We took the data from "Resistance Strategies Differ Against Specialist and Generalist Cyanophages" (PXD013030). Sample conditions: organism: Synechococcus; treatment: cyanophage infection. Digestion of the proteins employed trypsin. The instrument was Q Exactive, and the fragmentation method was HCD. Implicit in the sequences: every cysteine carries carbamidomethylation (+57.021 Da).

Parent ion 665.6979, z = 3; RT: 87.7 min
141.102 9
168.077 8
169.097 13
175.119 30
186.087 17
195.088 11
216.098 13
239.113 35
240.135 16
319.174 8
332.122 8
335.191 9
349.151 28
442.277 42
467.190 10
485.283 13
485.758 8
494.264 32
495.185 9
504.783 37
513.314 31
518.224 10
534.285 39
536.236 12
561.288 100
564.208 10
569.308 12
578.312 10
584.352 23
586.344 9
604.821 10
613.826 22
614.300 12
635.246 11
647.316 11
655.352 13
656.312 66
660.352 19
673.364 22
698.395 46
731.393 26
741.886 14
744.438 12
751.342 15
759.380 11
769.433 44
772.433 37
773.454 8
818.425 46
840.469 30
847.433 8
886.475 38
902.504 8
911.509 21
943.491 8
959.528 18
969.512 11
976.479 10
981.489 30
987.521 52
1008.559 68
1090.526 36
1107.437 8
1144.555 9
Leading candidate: RGTAVTSVNTPAAANAAPVAR
Probability: 99%
Modifications: none; Chemical formula: C83H143N29O28; Calculated mass: 1994.0657 Da; Precursor error: +3.1 ppm; Intensity explained: 54%; Bond coverage: 13 of 20
Identified fragments: 141.102 = internal PA-CO, 169.097 = internal PA, 175.119 = y1, 186.087 = internal AN, 216.098 = internal NT, 240.135 = internal PAA, 442.277 = y4, 485.283 = b5, 494.264 = b10(2+), 504.783 = y11(2+), 513.314 = y5, 569.308 = b6-NH3, 578.312 = b12(2+), 584.352 = y6, 604.821 = b13-H2O(2+), 613.826 = b13(2+), 655.352 = b7-H2O, 673.364 = b7, 698.395 = y7, 741.886 = b16(2+), 744.438 = a8, 769.433 = y8, 772.433 = b8, 840.469 = y9, 886.475 = b9, 911.509 = y10, 959.528 = a10, 969.512 = b10-H2O, 987.521 = b10, 1008.559 = y11